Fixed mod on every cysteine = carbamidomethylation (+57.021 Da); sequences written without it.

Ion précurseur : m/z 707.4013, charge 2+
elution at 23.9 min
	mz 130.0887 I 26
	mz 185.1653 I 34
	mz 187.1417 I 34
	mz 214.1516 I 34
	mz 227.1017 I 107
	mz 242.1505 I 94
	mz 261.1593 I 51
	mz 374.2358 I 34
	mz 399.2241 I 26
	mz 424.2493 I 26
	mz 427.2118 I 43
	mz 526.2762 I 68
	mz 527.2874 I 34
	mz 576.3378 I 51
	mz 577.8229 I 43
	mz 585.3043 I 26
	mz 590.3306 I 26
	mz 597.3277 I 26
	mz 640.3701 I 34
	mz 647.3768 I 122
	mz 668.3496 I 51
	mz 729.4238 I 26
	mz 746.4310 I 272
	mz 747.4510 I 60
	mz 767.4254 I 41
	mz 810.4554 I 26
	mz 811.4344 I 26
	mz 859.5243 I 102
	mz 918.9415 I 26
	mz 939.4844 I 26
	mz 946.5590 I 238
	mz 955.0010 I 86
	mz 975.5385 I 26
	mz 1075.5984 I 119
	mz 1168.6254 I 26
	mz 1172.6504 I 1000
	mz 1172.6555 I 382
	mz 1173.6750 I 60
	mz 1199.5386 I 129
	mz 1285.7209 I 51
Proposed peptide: AGLPESIVATTINK [99%]
Modified residues: none | Formula: C62H108N16O21 | Theoretical neutral mass: 1412.7875 Da | Explained intensity: 68% | Backbone bonds with an ion: 10 of 13 | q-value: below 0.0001 | Observed mass: 1412.788 Da
Peak identities:
	mz 130.0887 I 26 ion y1-NH3
	mz 185.1653 I 34 ion none
	mz 187.1417 I 34 ion none
	mz 214.1516 I 34 ion a3
	mz 227.1017 I 107 ion int. PE
	mz 242.1505 I 94 ion b3
	mz 261.1593 I 51 ion y2
	mz 374.2358 I 34 ion y3
	mz 399.2241 I 26 ion none
	mz 424.2493 I 26 ion none
	mz 427.2118 I 43 ion none
	mz 526.2762 I 68 ion none
	mz 527.2874 I 34 ion none
	mz 576.3378 I 51 ion y5
	mz 577.8229 I 43 ion y11-H2O(2+)
	mz 585.3043 I 26 ion none
	mz 590.3306 I 26 ion none
	mz 597.3277 I 26 ion int. PESIVA
	mz 640.3701 I 34 ion a7
	mz 647.3768 I 122 ion y6
	mz 668.3496 I 51 ion b7
	mz 729.4238 I 26 ion y7-NH3
	mz 746.4310 I 272 ion y7
	mz 747.4510 I 60 ion none
	mz 767.4254 I 41 ion b8
	mz 810.4554 I 26 ion none
	mz 811.4344 I 26 ion none
	mz 859.5243 I 102 ion y8
	mz 918.9415 I 26 ion none
	mz 939.4844 I 26 ion none
	mz 946.5590 I 238 ion y9
	mz 955.0010 I 86 ion none
	mz 975.5385 I 26 ion none
	mz 1075.5984 I 119 ion y10
	mz 1168.6254 I 26 ion none
	mz 1172.6504 I 1000 ion y11
	mz 1172.6555 I 382 ion none
	mz 1173.6750 I 60 ion none
	mz 1199.5386 I 129 ion none
	mz 1285.7209 I 51 ion y12

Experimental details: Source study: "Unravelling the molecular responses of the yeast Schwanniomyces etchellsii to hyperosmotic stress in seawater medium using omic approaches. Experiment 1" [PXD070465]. Experimental condition: organism: Schwanniomyces etchellsii; strain: CECT 11406; material: yeast cells. The proteins underwent trypsin digestion. Data were collected on TripleTOF 6600+.